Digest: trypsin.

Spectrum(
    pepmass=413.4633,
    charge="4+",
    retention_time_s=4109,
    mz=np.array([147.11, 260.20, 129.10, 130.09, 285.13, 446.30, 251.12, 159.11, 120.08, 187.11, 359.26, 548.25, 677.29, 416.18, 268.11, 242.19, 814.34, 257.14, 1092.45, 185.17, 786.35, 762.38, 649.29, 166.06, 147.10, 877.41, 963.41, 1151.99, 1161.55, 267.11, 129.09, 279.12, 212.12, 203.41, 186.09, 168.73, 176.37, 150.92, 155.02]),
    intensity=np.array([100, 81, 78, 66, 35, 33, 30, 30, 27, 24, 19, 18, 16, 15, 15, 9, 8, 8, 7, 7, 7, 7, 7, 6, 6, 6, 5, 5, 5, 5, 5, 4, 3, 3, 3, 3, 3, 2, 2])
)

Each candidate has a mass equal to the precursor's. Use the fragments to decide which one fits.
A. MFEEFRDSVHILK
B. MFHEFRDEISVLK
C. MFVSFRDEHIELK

B; MFHEFRDEISVLK.

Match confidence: almost certain, 99%
Ions assigned: 147.11: y1 | 260.20: y2 | 359.26: y3 | 446.30: y4 | 279.12: b2 | 416.18: b3 | 963.41: b7 | 1092.45: b8 | 129.10: y1-H2O | 130.09: y1-NH3 | 242.19: y2-H2O | 251.12: a2 | 159.11: int(SV-CO) | 187.11: int(SV) | 257.14: int(FH-CO) | 267.11: int(HE) | 285.13: int(FH) | 548.25: int(EFRD) | 120.08: F immonium